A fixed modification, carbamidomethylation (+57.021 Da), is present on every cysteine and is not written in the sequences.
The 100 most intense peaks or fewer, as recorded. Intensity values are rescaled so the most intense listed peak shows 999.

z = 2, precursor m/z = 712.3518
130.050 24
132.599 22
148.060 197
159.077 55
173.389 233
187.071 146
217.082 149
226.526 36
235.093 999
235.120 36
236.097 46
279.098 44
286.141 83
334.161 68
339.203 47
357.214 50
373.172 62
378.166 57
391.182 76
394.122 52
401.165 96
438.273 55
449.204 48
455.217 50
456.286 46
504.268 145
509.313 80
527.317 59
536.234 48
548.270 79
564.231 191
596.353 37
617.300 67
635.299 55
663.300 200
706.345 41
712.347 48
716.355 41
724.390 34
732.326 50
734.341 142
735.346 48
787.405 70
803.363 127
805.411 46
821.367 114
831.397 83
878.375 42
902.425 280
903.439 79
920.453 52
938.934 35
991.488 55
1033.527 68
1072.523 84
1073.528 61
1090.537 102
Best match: DAVDYVASVLGVSQ(+0.98) (99%)
Modifications: deamidation on Q14; Share of listed intensity explained: 74%; Bonds covered: 12 of 13; Protein: Acyl carrier protein (acpP1, A0A0D8FWQ1); Protein's organism: Ferrimicrobium acidiphilum
Explained peaks:
  130.050 y1-H2O
  148.060 y1
  159.077 a2
  187.071 b2
  217.082 y2-H2O
  235.093 y2
  236.097 y2 isotope
  279.098 int(DY)
  286.141 b3
  334.161 y3
  357.214 int(VASV)
  373.172 y4-H2O
  378.166 int(VDY)
  391.182 y4
  401.165 b4
  449.204 int(AVDY)
  504.268 y5
  536.234 a5
  564.231 b5
  635.299 a6
  663.300 b6
  706.345 a7
  712.347 p++
  734.341 b7
  735.346 b7 isotope
  803.363 b8-H2O
  821.367 b8
  902.425 b9-H2O
  920.453 b9
  1033.527 b10
  1072.523 b11-H2O
  1073.528 b11-H2O isotope
  1090.537 b11

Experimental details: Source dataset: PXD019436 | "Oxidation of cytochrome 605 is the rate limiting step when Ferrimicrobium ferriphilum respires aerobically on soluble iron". The sample material stems from Ferrimicrobium acidiphilum DSM 19497. Conditions of this sample: run type: fraction series; strain: DSM 19497; material: cells; fraction: basic reverse phase fraction 11. The digest was prepared with trypsin. Acquisition: HCD on Orbitrap Fusion.